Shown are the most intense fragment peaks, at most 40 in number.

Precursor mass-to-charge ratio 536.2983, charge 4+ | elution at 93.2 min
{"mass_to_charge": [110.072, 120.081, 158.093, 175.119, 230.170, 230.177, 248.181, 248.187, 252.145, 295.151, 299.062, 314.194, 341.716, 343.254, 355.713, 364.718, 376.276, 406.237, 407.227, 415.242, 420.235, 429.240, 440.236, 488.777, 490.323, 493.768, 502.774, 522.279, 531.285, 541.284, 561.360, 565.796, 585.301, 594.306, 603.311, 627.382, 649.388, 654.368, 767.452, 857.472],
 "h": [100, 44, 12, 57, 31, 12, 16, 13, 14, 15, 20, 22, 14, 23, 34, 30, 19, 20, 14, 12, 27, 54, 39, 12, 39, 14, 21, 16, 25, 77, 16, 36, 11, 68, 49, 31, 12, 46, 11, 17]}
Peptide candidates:
1) (+229.16)-IFHTEFGSGVAILTGAHR (high)
Modified residues: a TMT 6/10/11-plex tag on the N-terminus
Elemental formula: C95[13C]4H153N26[15N]O26
Share of listed intensity explained: 82%
Backbone bonds with an ion: 13 of 17
Species: Homo sapiens
Order not fixed by the main ion series: S8-G9, V10-A11, G15-H17
Labelled peaks: {"y1 +R": 175.12, "y4 +GAH": 440.24, "y5 +T": 541.28, "y6 +L": 654.37, "y7 +I": 767.45, "b1 +(+229.16)-I": 343.25, "b2 +F": 490.32, "b3 +H": 627.38, "b3++": 314.19, "b4++ +T": 364.72, "b5 +E": 857.47, "b5++": 429.24, "b6++ +F": 502.77, "b7++ +G": 531.29, "b9++ +SG": 603.31, "y1-NH3": 158.09, "y2-NH3": 295.15, "b4-H2O++": 355.71, "b5-H2O++": 420.24, "b6-H2O++": 493.77, "b7-H2O++": 522.28, "b8-H2O++": 565.80, "b9-H2O++": 594.31, "H immonium": 110.07, "F immonium": 120.08, "tag ion": 230.17}

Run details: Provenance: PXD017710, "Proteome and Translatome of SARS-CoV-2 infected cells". The analysed material came from Homo sapiens. Conditions of this sample: run type: fraction series; material: cells; fraction: 8. Digestion enzyme: trypsin. Acquired on Q Exactive HF with HCD.